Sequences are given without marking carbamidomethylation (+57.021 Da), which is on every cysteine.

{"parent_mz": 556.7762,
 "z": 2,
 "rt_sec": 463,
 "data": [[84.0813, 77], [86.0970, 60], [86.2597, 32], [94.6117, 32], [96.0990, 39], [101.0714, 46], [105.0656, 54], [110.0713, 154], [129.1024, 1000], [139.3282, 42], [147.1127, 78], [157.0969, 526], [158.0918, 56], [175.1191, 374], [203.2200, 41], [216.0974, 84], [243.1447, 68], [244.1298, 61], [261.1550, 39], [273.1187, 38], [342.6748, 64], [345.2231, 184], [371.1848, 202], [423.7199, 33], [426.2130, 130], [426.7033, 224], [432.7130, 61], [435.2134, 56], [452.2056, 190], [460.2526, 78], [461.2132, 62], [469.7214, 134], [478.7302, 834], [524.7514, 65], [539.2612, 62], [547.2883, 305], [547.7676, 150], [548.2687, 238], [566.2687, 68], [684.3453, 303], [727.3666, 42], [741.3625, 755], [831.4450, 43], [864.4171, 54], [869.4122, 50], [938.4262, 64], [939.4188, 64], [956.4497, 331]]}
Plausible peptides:
* GVSQGHSDAVR (prob. 99%)
Calculated mass: 1111.5370 Da; Precursor mass error: +0.7 ppm; Intensity explained: 86%; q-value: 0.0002; Measured neutral mass: 1111.538 Da; Order taken from the database: G1-V2, A9-V10
Interpreted peaks: a2 129.10 | y9^2 478.73 | y7 741.36 | b2 157.10 | y1 175.12 | y9 956.45 | y5 547.29 | y6 684.35 | p-NH3^2 548.27 | y8-NH3^2 426.70 | y7^2 371.18 | y3 345.22 | H immonium 110.07 | p-H2O^2 547.77 | b10^2 469.72 | y8-H2O^2 426.21 | internal SQ 216.10 | y4 460.25 | b6 566.27 | y6^2 342.67 | y9-NH3 939.42 | b10 938.43 | b10-NH3^2 461.21 | b3 244.13 | y1-NH3 158.09 | y8^2 435.21 | y8 869.41 | Q immonium 101.07 | internal SQG 273.12

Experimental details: Proteins were proteolysed with trypsin.